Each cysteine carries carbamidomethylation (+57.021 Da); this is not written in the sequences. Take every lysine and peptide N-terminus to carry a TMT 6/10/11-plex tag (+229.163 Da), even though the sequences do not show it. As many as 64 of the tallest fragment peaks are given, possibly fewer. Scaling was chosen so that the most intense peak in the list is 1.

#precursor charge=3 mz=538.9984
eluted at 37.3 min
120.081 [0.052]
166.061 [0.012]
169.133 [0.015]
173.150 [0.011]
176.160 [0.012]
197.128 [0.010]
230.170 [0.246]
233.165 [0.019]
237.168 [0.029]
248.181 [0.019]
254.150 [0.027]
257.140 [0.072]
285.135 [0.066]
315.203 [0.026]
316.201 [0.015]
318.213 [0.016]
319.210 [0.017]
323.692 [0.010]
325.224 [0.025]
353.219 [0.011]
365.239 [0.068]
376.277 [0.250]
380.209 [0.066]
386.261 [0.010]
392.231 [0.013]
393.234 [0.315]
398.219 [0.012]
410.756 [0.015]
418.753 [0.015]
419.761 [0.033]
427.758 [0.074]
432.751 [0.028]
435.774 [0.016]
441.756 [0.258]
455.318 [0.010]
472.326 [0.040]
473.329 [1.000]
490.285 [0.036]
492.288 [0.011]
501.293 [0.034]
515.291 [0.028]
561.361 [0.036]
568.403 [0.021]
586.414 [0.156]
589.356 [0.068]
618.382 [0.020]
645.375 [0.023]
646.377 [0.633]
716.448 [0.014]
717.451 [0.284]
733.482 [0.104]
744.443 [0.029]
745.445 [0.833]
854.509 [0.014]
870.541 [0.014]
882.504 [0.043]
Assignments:
mz,ion
473.329,y2
745.445,b5
646.377,b4
393.234,b1
717.451,a5
441.756,b6(2+)
376.277,y1
230.170,intact tag
586.414,y3
733.482,y4
257.140,HF-28 internal
589.356,b3
365.239,a1
285.135,HF internal
120.081,imm(F)
882.504,b6
490.285,b2
561.361,a3
237.168,y2(2+)
432.751,b6-18(2+)
515.291,b7(2+)
254.150,PVG internal
568.403,y3-18
618.382,a4
435.774,y5(2+)
169.133,PV-28 internal
854.509,a6
870.541,y5
398.219,HFL internal
353.219,PVGV internal
455.318,y2-18
197.128,PV internal
Peptide candidates:
1. YPVGVHFLPK (prob. 0.99)
Molecular formula: C74[13C]8H125N15[15N]2O16; Calculated mass: 1613.9699 Da; Share of listed intensity explained: 90%; Backbone bonds with an ion: 9 of 9; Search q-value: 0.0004; Residues the ladder does not order: none

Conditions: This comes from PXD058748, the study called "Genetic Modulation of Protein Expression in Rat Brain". The sample was taken from Rattus norvegicus. The sample: material: whole brain. Protease used: trypsin. Instrument and fragmentation method: Orbitrap Fusion, HCD.